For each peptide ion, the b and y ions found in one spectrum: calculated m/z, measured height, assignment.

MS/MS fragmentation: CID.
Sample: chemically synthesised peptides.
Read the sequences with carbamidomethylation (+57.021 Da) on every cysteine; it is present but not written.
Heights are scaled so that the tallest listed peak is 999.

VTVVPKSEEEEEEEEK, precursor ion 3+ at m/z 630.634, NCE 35
201.123 30 b2
203.103 1 y3++
276.155 9 y2
300.192 22 b3
312.708 1 b6++
332.145 1 y5++
356.224 1 b7++
396.667 3 y6++
399.260 41 b4
405.198 5 y3
420.745 1 b8++
461.188 3 y7++
485.266 7 b9++
496.313 1 b5
525.709 3 y8++
534.241 17 y4
549.787 14 b10++
590.230 2 y9++
614.309 25 b11++
633.746 1 y10++
663.283 26 y5
678.830 14 b12++
697.794 4 y11++
711.440 1 b7
743.351 12 b13++
746.320 428 y12++
792.326 19 y6
795.854 251 y13++
807.873 11 b14++
840.483 4 b8
845.389 999 y14++
872.394 10 b15++
895.913 114 y15++
921.368 10 y7
969.525 5 b9
1050.411 1 y8
1098.568 4 b10
1227.610 1 b11
1266.486 2 y10
1356.653 1 b12
1491.633 1 y12

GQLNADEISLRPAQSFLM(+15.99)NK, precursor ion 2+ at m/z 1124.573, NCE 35
408.191 65 y3
413.214 16 b4
484.251 47 b5
521.275 48 y4
599.278 115 b6
599.315 115 b11++
604.316 45 y10++
668.344 54 y5
683.360 4 b13++
704.374 17 y12++
728.321 60 b7
747.389 22 b14++
755.376 114 y6
790.905 25 b15++
825.438 276 y14++
841.405 108 b8
864.439 25 b16++
882.951 89 y15++
883.434 109 y7
918.470 77 y16++
920.981 62 b17++
928.437 62 b9
954.471 58 y8
975.491 202 y17++
994.499 36 b18++
1032.033 264 y18++
1041.521 89 b10
1051.520 627 b19++
1051.524 627 y9
1197.622 999 b11
1207.625 261 y10
1294.675 17 b12
1320.709 148 y11
1365.712 169 b13
1407.741 458 y12
1493.771 258 b14
1520.825 182 y13
1580.803 120 b15
1649.868 202 y14
1727.871 230 b16
1764.895 55 y15
1835.932 30 y16
1840.955 252 b17
1949.975 17 y17
1987.991 67 b18

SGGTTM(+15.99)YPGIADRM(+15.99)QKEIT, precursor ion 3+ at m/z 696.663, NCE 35
202.082 11 b3
233.150 10 y2
303.130 59 b4
362.192 7 y3
383.194 4 y6++
404.178 28 b5
461.245 85 y7++
490.287 20 y4
518.758 38 y8++
551.213 43 b6
554.277 119 y9++
618.346 23 y5
639.330 75 y11++
687.856 588 y12++
714.276 28 b7
765.381 12 y6
769.388 607 y13++
799.851 35 b15++
811.329 78 b8
842.905 999 y14++
863.898 31 b16++
868.351 9 b9
893.429 866 y15++
921.482 16 y7
928.419 46 b17++
943.953 150 y16++
972.464 181 y17++
981.435 122 b10
984.961 112 b18++
1000.974 12 y18++
1036.509 9 y8
1052.472 10 b11
1107.546 10 y9
1167.499 11 b12
1220.630 3 y10
1374.705 4 y12

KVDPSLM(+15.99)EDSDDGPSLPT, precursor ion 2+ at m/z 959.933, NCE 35
330.202 16 y3
343.198 38 b3
440.250 1 b4
514.287 17 y5
516.239 1 b9++
527.282 9 b5
571.309 38 y6
640.366 64 b6
686.336 16 y7
703.293 4 b13++
787.402 69 b7
795.335 61 b15++
801.362 9 y8
851.877 999 b16++
888.395 28 y9
900.404 97 b17++
916.444 39 b8
1003.421 11 y10
1031.471 32 b9
1118.503 16 b10
1132.464 21 y11
1233.530 32 b11
1279.500 45 y12
1348.557 83 b12
1392.583 5 y13
1405.579 27 b13
1479.616 3 y14
1502.631 4 b14
1576.668 58 y15
1589.664 25 b15
1691.695 13 y16
1702.748 438 b16

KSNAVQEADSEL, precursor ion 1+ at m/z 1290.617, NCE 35
401.214 10 b4
463.203 2 y4
500.283 98 b5
534.241 8 y5
628.341 92 b6
663.283 18 y6
757.384 195 b7
791.342 90 y7
828.421 237 b8
890.410 29 y8
943.448 999 b9
961.447 17 y9
1030.480 225 b10
1075.490 29 y10
1159.523 800 b11
1162.522 48 y11

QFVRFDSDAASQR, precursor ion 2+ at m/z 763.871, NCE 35
276.134 6 b2
303.178 13 y2
324.159 1 y6++
375.203 13 b3
390.210 23 y3
397.203 2 b6++
425.188 1 y8++
461.247 29 y4
498.233 12 b8++
532.284 999 y5
533.751 170 b9++
569.270 7 b10++
576.773 12 y10++
612.786 11 b11++
626.307 23 y11++
647.311 28 y6
676.815 3 b12++
678.372 19 b5
699.842 20 y12++
734.343 470 y7
793.399 430 b6
849.370 80 y8
880.431 18 b7
995.458 719 b8
996.438 403 y9
1066.495 32 b9
1137.532 57 b10
1152.539 2 y10
1224.564 25 b11
1251.608 1 y11
1352.623 48 b12

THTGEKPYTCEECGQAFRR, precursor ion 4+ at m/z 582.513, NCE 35
166.114 2 y2++
175.119 9 y1
199.095 2 b4++
226.466 4 y5+++
239.114 550 b2
251.129 7 b7+++
275.166 6 y4++
298.817 3 y7+++
305.484 8 b8+++
327.664 9 b6++
331.220 6 y2
339.166 10 b9+++
339.196 10 y5++
340.162 75 b3
341.831 1 y8+++
376.190 17 b7++
397.183 13 b4
438.189 23 y10+++
447.722 249 y7++
457.722 30 b8++
471.871 28 y11+++
478.288 29 y3
478.538 29 b12+++
508.246 70 b9++
512.243 176 y8++
526.226 54 b5
526.226 54 y12+++
549.326 70 y4
558.577 855 y13+++
576.764 123 y9++
593.575 9 b15+++
601.275 326 y14+++
617.254 6 b16+++
644.289 69 y15+++
652.782 20 b11++
654.321 56 b6
656.780 164 y10++
666.277 9 b17+++
707.304 443 y11++
717.304 63 b12++
718.311 105 b18+++
734.406 15 y6
742.665 46 y18+++
751.373 13 b7
788.835 207 y12++
825.830 20 b14++
837.362 999 y13++
889.859 8 b15++
894.436 7 y7
901.409 95 y14++
914.437 12 b8
965.930 3 y15++
998.912 4 b17++
1015.484 1 b9
1023.479 4 y8
1044.965 1 y17++
1304.558 1 b11
1312.552 1 y10

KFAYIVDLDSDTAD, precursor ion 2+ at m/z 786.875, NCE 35
276.171 14 b2
306.130 34 y3
347.208 44 b3
419.229 40 b7++
421.157 48 y4
508.189 92 y5
510.271 203 b4
533.284 19 b9++
623.216 770 y6
623.355 770 b5
634.314 53 b11++
684.838 656 b12++
720.356 439 b13++
722.424 999 b6
736.300 261 y7
837.451 240 b7
851.326 450 y8
950.395 942 y9
950.535 942 b8
1063.479 166 y10
1065.562 252 b9
1152.594 95 b10
1226.542 110 y11
1267.620 142 b11
1297.579 33 y12
1368.668 167 b12
1439.705 5 b13
1444.648 9 y13

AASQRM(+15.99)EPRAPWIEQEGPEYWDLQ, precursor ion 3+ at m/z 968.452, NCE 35
358.172 4 b4
375.187 25 y3
444.206 2 b8++
514.273 34 b5
522.256 26 b9++
557.775 54 b10++
561.267 62 y4
606.301 11 b11++
661.309 8 b6
699.341 138 b12++
724.330 59 y5
755.883 357 b13++
790.351 51 b7
820.404 339 b14++
853.373 13 y6
884.433 268 b15++
887.404 17 b8
948.955 422 b16++
950.425 180 y7
977.465 108 b17++
1007.447 150 y8
1025.992 14 b18++
1057.503 73 y17++
1090.513 385 b19++
1114.542 2 b10
1122.024 7 y18++
1136.490 66 y9
1172.045 554 b20++
1195.542 12 y19++
1211.595 4 b11
1265.084 321 b21++
1273.592 31 y20++
1322.598 658 b22++
1337.621 4 y21++
1379.140 999 b23++
1381.137 52 y22++
1393.591 64 y11
1397.674 4 b12
1416.656 1 y23++
1506.675 22 y12
1510.758 1 b13
1639.801 1 b14
1692.754 14 y13
1767.859 1 b15
1789.807 13 y14
1860.844 5 y15